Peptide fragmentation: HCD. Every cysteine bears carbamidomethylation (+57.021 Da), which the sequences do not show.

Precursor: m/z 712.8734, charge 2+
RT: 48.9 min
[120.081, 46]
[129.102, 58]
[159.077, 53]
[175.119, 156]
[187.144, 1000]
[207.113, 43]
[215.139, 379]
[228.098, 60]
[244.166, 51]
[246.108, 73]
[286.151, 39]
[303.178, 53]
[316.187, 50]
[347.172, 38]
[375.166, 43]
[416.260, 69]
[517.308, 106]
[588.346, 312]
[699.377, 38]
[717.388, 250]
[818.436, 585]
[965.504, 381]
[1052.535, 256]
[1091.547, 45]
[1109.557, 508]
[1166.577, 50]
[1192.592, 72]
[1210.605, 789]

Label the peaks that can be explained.
175.119: y1, 303.178: y2, 416.260: y3, 517.308: y4, 588.346: y5, 717.388: y6, 818.436: y7, 965.504: y8, 1052.535: y9, 1109.557: y10, 1210.605: y11, 215.139: b2, 316.187: b3, 286.151: y2-NH3, 699.377: y6-H2O, 1091.547: y10-H2O, 1192.592: y11-H2O, 187.144: a2, 159.077: int. TG, 228.098: int. TGS-H2O, 246.108: int. TGS, 120.081: imm. F

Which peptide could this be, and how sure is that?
{"TLTGSFTEATLQR": 0.99}

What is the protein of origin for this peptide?
Protein kinase C eta type (PRKCH, P24723), residues 135 to 147.